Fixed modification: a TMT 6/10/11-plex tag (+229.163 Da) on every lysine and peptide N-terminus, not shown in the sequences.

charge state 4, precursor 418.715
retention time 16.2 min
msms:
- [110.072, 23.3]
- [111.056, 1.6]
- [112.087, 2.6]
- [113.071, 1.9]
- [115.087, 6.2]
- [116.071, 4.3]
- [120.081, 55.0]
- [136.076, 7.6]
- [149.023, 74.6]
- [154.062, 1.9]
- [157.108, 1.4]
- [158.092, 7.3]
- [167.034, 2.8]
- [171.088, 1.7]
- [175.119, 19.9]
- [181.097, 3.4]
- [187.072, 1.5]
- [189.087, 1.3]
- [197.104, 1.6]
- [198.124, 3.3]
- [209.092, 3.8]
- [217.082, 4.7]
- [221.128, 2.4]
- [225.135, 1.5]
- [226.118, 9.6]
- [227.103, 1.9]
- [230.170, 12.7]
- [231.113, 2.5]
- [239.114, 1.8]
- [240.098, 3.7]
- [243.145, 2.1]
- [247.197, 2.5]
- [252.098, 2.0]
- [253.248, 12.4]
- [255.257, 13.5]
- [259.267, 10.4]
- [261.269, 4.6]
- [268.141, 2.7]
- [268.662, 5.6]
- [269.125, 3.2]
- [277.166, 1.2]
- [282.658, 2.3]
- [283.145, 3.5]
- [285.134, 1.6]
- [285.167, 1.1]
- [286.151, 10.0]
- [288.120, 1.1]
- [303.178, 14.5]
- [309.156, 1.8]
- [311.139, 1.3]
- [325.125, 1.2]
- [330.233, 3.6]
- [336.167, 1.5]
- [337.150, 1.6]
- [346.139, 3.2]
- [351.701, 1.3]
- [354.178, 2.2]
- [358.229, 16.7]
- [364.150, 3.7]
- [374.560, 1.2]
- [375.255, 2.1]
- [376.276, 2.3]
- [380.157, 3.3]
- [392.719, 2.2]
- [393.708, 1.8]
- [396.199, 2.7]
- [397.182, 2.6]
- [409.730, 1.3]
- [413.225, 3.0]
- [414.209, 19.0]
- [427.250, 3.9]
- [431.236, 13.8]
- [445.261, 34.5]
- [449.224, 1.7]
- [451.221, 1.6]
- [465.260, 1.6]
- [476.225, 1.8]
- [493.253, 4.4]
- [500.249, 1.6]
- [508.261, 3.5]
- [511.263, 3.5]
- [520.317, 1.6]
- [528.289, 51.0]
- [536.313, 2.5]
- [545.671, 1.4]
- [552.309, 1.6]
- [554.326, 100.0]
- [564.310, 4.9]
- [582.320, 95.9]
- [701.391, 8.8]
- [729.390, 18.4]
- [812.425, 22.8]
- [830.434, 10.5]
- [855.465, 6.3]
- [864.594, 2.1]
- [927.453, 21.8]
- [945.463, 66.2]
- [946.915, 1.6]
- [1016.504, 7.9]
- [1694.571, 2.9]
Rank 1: QSHFTDAQPQQR (0.99)
Mods: only the fixed ones
Cleavages seen: 11 of 11
Protein match: Cupin type-1 domain-containing protein (KIW84_055587, A0A9D4WZ10)
Location: 434-445
Species: Pisum sativum
Neutral mass: 1670.831 Da
Residues whose order the peaks leave open: none
Matched peaks:
  175.119 y1
  303.178 y2
  431.236 y3
  528.289 y4
  358.229 b1
  445.261 b2
  582.320 b3
  729.390 b4
  830.434 b5
  945.463 b6
  1016.504 b7
  157.108 y1-H2O
  158.092 y1-NH3
  285.167 y2-H2O
  286.151 y2-NH3
  413.225 y3-H2O
  511.263 y4-NH3
  427.250 b2-H2O
  564.310 b3-H2O
  282.658 b3-H2O(2+)
  812.425 b5-H2O
  927.453 b6-H2O
  330.233 a1
  554.326 a3
  701.391 a4
  414.209 precursor-H2O(4+)
  187.072 int DA
  189.087 int TD-CO
  198.124 int QP-CO
  217.082 int TD
  226.118 int QP
  285.134 int HF
  288.120 int TDA
  346.139 int FTD-H2O
  354.178 int QPQ
  364.150 int FTD
  110.072 Imm-H
  112.087 Imm-R-NH3
  120.081 Imm-F
  230.170 whole tag

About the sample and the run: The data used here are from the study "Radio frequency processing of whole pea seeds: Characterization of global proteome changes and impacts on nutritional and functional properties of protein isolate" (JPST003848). The analysed material came from Lathyrus oleraceus subsp. oleraceus. Proteolytic enzyme: trypsin. The mass spectrometer used for acquisition was Q Exactive.